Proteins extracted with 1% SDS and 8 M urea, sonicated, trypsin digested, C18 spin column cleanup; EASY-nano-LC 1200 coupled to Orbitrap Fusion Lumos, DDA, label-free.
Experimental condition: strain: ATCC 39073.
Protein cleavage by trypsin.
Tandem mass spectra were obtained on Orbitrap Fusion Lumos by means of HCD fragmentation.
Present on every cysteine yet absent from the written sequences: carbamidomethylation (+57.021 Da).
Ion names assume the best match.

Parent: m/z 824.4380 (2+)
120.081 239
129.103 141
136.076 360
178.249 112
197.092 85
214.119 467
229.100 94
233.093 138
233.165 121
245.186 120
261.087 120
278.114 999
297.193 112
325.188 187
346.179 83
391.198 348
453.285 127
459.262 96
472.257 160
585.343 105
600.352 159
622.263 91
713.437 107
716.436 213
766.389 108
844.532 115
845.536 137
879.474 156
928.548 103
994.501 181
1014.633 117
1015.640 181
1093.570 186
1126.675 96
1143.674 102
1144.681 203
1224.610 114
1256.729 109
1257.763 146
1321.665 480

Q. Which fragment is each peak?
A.
- y10, 1321.665
- b2, 214.119
- Imm-Y, 136.076
- internal NLP, 325.188
- y8, 1093.570
- y7, 994.501
- y6, 879.474
- y9, 1224.610
- y5, 766.389
- b2-NH3, 197.092

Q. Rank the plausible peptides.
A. VNLPMVDLWEYIR (90%)

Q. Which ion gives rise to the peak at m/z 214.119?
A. m/z 214.119 corresponds to b2, i.e. the first 2 residues (VN), charge 1+.

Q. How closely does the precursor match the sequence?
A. Error +7.5 ppm vs. calculated m/z 824.4318.

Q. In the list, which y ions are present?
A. y5, y6, y7, y8, y9 and y10.

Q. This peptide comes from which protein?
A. Phosphatidylserine decarboxylase-related protein (Moth_0455, Q2RLA3), residues 134 to 146 (other genes whose proteins hold it: 1).